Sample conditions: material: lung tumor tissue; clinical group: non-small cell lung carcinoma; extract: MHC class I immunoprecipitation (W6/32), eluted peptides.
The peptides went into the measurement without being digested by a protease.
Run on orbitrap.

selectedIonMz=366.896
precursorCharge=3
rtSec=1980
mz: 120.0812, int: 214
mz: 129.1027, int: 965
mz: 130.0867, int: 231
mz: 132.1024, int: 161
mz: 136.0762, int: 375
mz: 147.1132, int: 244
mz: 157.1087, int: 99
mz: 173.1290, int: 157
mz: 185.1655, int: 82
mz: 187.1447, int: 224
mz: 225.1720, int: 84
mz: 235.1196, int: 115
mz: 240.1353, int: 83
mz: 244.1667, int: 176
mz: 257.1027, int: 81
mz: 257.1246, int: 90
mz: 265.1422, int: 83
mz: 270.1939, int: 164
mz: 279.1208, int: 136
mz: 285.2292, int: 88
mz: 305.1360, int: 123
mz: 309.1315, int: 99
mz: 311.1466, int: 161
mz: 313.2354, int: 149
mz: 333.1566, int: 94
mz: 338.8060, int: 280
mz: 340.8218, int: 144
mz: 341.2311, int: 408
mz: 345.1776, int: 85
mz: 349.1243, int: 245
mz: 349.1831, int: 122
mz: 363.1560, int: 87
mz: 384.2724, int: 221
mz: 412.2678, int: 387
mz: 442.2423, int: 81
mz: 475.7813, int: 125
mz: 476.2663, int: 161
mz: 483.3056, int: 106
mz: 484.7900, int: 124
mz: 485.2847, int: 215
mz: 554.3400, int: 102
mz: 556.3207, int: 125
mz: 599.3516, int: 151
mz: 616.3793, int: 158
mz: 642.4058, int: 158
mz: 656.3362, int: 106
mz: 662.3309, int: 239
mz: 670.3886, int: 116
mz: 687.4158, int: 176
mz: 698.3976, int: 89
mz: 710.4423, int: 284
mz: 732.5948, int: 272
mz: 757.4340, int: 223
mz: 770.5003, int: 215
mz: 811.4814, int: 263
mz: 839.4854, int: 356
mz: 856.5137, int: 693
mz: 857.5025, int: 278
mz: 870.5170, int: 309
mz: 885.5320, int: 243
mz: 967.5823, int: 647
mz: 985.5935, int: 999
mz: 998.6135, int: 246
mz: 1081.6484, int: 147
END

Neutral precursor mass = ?
Subtract 1.00728 from the m/z and multiply the result by 3: 1097.666 Da.

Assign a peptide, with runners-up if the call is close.
RLAAAAREKL [0.99]

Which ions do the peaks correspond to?
132.1024,y1
270.1939,b2
313.2354,a3
341.2311,b3
384.2724,a4
412.2678,b4
475.7813,b9-NH3²⁺
483.3056,b5
485.2847,AREK internal
554.3400,b6
599.3516,y5-NH3
616.3793,y5
670.3886,y6-NH3
687.4158,y6
710.4423,b7
811.4814,y8-H2O
839.4854,b8
967.5823,b9

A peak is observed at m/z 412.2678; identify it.
It is b4 at m/z 412.2678: the first 4 residues (RLAA), charge 1+.